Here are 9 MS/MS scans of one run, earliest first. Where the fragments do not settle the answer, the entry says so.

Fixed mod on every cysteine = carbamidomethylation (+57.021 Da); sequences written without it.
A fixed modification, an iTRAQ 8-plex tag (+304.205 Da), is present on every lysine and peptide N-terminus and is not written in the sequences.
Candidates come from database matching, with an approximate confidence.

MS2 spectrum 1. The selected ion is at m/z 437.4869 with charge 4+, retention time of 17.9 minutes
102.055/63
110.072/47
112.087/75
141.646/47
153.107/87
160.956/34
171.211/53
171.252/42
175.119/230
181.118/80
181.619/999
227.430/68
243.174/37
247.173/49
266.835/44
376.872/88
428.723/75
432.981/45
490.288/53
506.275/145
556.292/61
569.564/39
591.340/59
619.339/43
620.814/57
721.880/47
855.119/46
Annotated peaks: none made
Assignment: unknown

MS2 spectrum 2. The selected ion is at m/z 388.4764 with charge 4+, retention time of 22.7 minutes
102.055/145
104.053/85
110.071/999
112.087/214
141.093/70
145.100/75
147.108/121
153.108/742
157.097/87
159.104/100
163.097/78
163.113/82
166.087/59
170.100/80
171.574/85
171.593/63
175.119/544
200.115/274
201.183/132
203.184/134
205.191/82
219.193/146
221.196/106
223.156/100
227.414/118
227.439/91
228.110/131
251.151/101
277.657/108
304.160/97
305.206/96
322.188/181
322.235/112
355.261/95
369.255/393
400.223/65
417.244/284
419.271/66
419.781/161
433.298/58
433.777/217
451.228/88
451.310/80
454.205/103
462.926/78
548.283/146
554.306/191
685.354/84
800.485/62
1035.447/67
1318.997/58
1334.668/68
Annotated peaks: y1 +R 175.119, y2 +E 304.160, y3 +L 417.244, y4 +H 554.306, y4^2+ 277.657, y5 +M 685.354, b1^2+ +K 369.255, b2^2+ +E 433.777, y3-NH3 400.223, Imm-E 102.055, Imm-M 104.053, Imm-H 110.071, Imm-R-NH3 112.087
Assignment: KEMHLER (0.95)
Molecular formula: C53[13C]14H115N19[15N]2O18S | Intensity explained: 43% | Source protein: RB1-inducible coiled-coil protein 1 (RB1CC1, A0A452F1K3) | Location: 1246-1252 | Species: Capra hircus | Order not shown by the fragments: none

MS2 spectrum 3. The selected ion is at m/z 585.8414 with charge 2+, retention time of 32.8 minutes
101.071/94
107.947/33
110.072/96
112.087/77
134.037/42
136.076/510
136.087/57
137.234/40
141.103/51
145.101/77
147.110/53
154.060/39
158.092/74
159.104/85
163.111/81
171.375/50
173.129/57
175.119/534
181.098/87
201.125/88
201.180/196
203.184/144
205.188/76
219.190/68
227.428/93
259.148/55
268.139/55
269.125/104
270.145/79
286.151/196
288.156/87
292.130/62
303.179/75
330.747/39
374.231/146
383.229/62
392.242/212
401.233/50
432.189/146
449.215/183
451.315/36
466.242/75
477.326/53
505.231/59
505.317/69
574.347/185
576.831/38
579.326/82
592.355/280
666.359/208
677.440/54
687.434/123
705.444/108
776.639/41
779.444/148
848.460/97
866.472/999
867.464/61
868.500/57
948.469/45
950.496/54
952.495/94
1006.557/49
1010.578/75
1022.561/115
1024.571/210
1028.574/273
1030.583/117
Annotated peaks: y1 +R 175.119, y2 +Q 303.179, y3 +Y 466.242, y4 +L 579.326, y5 +S 666.359, y6 +I 779.444, b1 +S 392.242, b3 +IS 592.355, b4 +L 705.444, b5 +Y 868.500, y1-NH3 158.092, y2-NH3 286.151, y3-NH3 449.215, b3-H2O 574.347, b4-H2O 687.434, a2 477.326, precursor-H2O^2+ 576.831, Imm-Q 101.071, Imm-R-NH3 112.087, Imm-Y 136.076
Assignment: SISLYQR (0.90)
Molecular formula: C45[13C]7H87N14[15N]O15 | Intensity explained: 41% | Source protein: Protein FAM210A (FAM210A, A0A452DL26) | Location: 120-126 | Species: Capra hircus | Order not shown by the fragments: none

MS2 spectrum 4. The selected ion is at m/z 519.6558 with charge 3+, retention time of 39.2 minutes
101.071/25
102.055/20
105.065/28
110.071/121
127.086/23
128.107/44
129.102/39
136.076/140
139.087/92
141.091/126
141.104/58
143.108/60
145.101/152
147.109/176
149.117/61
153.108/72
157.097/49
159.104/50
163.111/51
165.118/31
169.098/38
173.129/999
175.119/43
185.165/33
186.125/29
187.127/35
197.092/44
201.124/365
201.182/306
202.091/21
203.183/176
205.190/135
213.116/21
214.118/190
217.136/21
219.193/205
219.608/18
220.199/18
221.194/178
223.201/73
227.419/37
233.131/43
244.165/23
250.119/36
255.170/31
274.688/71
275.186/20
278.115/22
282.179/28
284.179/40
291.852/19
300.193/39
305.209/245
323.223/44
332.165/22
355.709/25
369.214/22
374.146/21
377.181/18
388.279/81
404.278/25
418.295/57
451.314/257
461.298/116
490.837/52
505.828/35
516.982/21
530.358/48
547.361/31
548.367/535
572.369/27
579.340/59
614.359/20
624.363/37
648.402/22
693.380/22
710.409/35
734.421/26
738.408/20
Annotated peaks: none made
Assignment: no confident match

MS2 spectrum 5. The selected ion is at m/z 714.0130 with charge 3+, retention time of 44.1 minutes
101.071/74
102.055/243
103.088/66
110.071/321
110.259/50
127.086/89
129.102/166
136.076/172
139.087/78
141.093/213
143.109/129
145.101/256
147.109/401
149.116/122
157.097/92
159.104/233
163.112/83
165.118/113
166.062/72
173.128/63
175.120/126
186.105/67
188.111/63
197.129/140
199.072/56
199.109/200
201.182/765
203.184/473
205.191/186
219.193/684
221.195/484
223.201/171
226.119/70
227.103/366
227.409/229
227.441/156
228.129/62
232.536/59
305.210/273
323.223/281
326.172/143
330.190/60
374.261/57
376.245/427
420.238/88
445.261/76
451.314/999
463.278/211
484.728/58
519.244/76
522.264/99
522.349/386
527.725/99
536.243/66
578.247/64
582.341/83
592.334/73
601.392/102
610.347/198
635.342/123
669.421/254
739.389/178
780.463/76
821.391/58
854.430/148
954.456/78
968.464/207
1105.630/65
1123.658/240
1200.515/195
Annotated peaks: none made
Assignment: unidentified

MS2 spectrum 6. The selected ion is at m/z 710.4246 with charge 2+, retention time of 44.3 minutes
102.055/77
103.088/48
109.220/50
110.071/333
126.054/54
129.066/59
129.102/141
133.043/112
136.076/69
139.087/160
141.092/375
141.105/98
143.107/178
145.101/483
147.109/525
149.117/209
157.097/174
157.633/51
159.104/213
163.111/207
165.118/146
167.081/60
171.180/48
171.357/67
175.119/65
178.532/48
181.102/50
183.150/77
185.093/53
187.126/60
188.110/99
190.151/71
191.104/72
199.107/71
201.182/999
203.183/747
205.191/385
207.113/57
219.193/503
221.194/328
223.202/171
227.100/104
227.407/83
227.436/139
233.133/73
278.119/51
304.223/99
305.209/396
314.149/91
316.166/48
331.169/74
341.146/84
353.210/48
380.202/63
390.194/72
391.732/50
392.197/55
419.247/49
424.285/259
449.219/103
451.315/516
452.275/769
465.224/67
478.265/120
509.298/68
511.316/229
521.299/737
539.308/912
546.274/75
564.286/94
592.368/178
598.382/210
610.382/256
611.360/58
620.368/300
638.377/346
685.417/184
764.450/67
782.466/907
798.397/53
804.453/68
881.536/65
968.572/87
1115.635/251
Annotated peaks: y1 +K 451.315, y2 +F 598.382, y3 +S 685.417, y4 +P 782.466, y4^2+ 391.732, y5 +V 881.536, y6 +S 968.572, b1 +F 452.275, b2 +S 539.308, b3 +V 638.377, y4-H2O 764.450, b2-H2O 521.299, b3-H2O 620.368, b5-H2O 804.453, a1 424.285, a2 511.316, a3 610.382, whole tag 305.209
Assignment: FSVPSFK (0.85)
Molecular formula: C54[13C]14H106N14[15N]2O16 | Intensity explained: 39% | Order not shown by the fragments: none

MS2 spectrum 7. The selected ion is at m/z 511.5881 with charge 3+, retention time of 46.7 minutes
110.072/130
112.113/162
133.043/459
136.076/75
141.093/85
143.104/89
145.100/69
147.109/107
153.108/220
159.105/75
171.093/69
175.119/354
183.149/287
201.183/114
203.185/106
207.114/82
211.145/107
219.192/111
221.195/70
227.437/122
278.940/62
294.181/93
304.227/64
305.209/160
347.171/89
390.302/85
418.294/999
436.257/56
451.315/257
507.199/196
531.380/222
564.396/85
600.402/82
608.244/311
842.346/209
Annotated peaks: y1 +R 175.119, y3 +GD 347.171, y4 +C 507.199, y5 +T 608.244, y7 +SF 842.346, b1 +L 418.294, b2 +L 531.380, a1 390.302, Imm-C(cam) 133.043
Assignment: LLCSFTCGDR (0.95)
Molecular formula: C57[13C]7H105N18[15N]O20S2 | Intensity explained: 50% | Order not shown by the fragments: S4-F5, G8-D9

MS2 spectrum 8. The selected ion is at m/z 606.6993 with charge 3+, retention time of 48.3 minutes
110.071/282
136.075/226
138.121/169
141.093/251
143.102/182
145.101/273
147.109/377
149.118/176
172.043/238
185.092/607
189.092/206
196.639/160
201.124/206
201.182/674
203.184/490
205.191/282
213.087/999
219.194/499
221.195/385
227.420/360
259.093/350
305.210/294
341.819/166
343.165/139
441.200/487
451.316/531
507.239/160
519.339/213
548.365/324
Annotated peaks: none made
Assignment: no confident match

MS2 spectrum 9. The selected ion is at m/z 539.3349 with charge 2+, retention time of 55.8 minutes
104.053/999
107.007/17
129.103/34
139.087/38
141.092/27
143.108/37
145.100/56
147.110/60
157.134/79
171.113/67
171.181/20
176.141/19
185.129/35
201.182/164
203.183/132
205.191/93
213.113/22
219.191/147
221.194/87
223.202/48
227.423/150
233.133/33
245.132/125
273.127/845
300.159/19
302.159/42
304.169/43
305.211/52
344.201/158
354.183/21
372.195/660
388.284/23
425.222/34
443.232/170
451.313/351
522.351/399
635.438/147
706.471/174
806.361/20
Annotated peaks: none made
Assignment: no reliable match

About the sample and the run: Sampled organism(s): Capra hircus. Conditions of this sample: strain: Anhui white goat; material: ovary; itraq mix: prepubertal and pubertal ovaries. The protease used was trypsin. Measurements were performed with Q Exactive HF as the instrument.